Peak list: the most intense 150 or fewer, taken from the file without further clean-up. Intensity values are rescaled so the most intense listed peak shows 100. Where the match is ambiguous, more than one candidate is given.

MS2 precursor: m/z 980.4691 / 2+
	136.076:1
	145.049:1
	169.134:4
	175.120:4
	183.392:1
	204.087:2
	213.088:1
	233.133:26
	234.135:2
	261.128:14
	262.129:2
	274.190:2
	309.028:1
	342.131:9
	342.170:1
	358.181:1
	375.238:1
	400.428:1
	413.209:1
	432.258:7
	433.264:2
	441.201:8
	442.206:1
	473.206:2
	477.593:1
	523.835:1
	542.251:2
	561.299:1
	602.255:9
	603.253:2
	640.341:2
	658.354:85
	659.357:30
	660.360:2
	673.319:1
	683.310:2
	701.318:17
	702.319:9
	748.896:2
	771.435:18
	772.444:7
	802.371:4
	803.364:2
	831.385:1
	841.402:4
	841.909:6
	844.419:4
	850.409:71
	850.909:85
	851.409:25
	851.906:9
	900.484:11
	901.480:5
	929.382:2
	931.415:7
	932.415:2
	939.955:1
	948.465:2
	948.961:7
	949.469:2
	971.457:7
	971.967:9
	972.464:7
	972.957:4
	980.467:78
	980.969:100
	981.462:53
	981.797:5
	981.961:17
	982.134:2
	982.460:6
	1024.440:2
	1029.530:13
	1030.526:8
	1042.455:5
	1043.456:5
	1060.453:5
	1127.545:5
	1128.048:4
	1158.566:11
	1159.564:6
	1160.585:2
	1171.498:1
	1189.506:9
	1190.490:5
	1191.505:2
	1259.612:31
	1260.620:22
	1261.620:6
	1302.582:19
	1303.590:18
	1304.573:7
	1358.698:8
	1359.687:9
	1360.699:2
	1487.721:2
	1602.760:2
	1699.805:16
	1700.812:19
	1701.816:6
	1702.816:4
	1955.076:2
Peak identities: 175.120 y1, 213.088 internal-PD, 233.133 a2, 234.135 a2 isotope, 261.128 b2, 262.129 b2 isotope, 274.190 y2, 342.131 internal-PDE, 358.181 b3, 375.238 y3, 432.258 y4, 433.264 y4 isotope, 441.201 internal-PDEV, 442.206 internal-PDEV isotope, 473.206 b4, 542.251 internal-PDEVT, 561.299 y5, 602.255 b5, 603.253 b5 isotope, 640.341 y6-H2O, 658.354 y6, 659.357 y6 isotope, 660.360 y6 2nd isotope, 683.310 b6-H2O, 701.318 b6, 702.319 b6 isotope, 771.435 y7, 772.444 y7 isotope, 802.371 b7, 841.402 y15-H2O++, 841.909 y15-NH3++, 850.409 y15++, 850.909 y15++ isotope, 851.409 y15++ 2nd isotope, 851.906 y15++ 3rd isotope, 900.484 y8, 901.480 y8 isotope, 931.415 b8, 932.415 b8 isotope, 948.465 p-CH4SO++, 971.457 p-H2O++, 971.967 p-H2O++ isotope, 972.464 p-H2O++ 2nd isotope, 980.467 p++, 980.969 p++ isotope, 981.462 p++ 2nd isotope, 981.961 p++ 3rd isotope, 1029.530 y9, 1030.526 y9 isotope, 1042.455 b9-H2O, 1043.456 b9-H2O isotope, 1060.453 b9, 1158.566 y10, 1159.564 y10 isotope, 1171.498 b10-H2O, 1189.506 b10, 1259.612 y11, 1260.620 y11 isotope, 1261.620 y11 2nd isotope, 1302.582 b11, 1303.590 b11 isotope, 1358.698 y12, 1487.721 y13, 1602.760 y14, 1699.805 y15, 1700.812 y15 isotope, 1701.816 y15 2nd isotope, 1702.816 y15 3rd isotope
Candidate: M[Oxidation]LPDEVTEEELPEGTVR, 99%
Elemental formula: C82H134N20O33S
Theoretical neutral mass: 1958.9143 Da
Mass error: +4.8 ppm
Protein match: Glycosyl-phosphatidylinositol-anchored molecule-like protein (GML, Q99445)
Organism: Homo sapiens
Neutral mass: 1958.924 Da

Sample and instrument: Sampled organism(s): Homo sapiens. The fragments were produced by HCD.